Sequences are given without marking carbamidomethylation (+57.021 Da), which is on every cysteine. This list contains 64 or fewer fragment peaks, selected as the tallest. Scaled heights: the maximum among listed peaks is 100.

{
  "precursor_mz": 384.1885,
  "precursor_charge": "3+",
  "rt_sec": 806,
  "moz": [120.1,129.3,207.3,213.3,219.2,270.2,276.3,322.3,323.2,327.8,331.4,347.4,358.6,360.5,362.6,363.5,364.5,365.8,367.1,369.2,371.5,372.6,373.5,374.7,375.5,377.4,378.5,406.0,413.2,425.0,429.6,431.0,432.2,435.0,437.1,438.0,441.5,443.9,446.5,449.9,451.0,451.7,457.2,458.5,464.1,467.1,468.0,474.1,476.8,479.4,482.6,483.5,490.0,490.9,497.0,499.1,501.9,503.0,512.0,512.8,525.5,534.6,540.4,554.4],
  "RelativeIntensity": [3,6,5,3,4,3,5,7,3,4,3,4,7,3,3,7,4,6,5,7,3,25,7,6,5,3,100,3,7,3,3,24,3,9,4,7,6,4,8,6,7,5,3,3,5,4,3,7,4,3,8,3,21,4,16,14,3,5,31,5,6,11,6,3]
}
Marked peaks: 413.2 (y3), 512.0 (y8++), 372.6 (y6-H2O++), 378.5 (p-H2O+++), 120.1 (Imm-F)
Match: KMEMAFHTR
Estimated confidence: favoured

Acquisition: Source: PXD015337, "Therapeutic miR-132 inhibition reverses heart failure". The sample originates from Rattus norvegicus. Recorded for this sample: material: neonatal rat cardiomyocytes, membrane protein fraction. Proteolysis was carried out with trypsin. Measured on Orbitrap Fusion Lumos. The fragment scans are low resolution (about ±0.5 m/z).